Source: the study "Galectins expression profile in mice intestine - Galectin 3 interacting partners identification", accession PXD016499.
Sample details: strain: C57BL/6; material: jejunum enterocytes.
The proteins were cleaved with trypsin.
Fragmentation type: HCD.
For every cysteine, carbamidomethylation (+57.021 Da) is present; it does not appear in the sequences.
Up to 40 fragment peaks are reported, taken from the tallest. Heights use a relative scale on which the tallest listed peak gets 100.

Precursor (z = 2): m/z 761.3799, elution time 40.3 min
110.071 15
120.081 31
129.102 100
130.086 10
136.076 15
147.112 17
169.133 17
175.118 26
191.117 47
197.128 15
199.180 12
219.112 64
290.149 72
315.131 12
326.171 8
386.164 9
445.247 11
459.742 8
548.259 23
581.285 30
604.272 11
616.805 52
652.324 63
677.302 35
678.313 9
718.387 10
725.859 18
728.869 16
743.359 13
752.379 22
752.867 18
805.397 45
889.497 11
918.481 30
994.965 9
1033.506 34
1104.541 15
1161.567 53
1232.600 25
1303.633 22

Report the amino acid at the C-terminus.
Residue: arginine (R).

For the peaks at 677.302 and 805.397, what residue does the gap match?
Gap 128.095: lysine (K), residue mass 128.095.

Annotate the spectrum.
b3 (290.149); b2 (219.112); y12^2 (652.324); y10 (1161.567); y11^2 (616.805); a2 (191.117); y6 (805.397); y5 (677.302); y8 (1033.506); imm. F (120.081); y7 (918.481); y10^2 (581.285); y1 (175.118); y11 (1232.600); y4 (548.259); y12 (1303.633); precursor-NH3^2 (752.867); y13^2 (725.859); y9 (1104.541); internal AGAD (315.131); b7 (604.272); y7^2 (459.742)

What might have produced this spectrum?
#1 AFAAGADIKEMQNR (high, 99%)

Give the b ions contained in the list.
b2, b3 and b7.

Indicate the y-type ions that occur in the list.
y1, y4, y5, y6, y7, y8, y9, y10, y11, y12 and y13.

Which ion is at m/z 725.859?
m/z 725.859 represents y13^2, namely the last 13 residues (FAAGADIKEMQNR), charge 2+.

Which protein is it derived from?
Enoyl-CoA hydratase, mitochondrial (Echs1, Q8BH95), residues 93 to 106; number of other genes with the same peptide: 1.